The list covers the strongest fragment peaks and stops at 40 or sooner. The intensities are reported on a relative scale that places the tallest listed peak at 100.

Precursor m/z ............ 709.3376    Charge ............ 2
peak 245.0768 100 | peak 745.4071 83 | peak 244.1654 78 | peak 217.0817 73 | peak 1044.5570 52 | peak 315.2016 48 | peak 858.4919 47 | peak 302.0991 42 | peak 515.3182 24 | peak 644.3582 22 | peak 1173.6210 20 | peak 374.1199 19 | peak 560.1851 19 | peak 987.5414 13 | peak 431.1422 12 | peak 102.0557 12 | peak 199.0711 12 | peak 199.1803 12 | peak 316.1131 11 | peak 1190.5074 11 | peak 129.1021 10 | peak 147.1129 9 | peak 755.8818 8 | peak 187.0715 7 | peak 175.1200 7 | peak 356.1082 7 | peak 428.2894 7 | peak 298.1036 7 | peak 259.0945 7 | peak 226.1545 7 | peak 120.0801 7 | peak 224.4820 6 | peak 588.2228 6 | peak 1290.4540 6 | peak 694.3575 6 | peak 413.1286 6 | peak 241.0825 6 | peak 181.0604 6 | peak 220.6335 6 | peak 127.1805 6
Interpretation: DEEGEITESIAPK, almost certain, 99%
Elemental formula: C59H96N14O26; Calculated mass: 1416.6620 Da; Mass error: -1.0 ppm; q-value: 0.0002; Neutral mass: 1416.661 Da; Order taken from the database: D1-E2
Explained peaks: 147.1129 [y1]; 244.1654 [y2]; 315.2016 [y3]; 428.2894 [y4]; 515.3182 [y5]; 644.3582 [y6]; 745.4071 [y7]; 858.4919 [y8]; 987.5414 [y9]; 1044.5570 [y10]; 245.0768 [b2]; 374.1199 [b3]; 431.1422 [b4]; 560.1851 [b5]; 129.1021 [y1-H2O]; 226.1545 [y2-H2O]; 356.1082 [b3-H2O]; 413.1286 [b4-H2O]; 217.0817 [a2]; 187.0715 [internal-EG]; 241.0825 [internal-EE-H2O]; 259.0945 [internal-EE]; 298.1036 [internal-EEG-H2O]; 316.1131 [internal-EEG]; 102.0557 [immonium E]

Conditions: The sample comes from Arabidopsis thaliana. Conditions of this sample: strain: Columbia-0; genotype: wild type. Proteins were proteolysed with trypsin. Instrument = Q Exactive HF; fragmentation = HCD.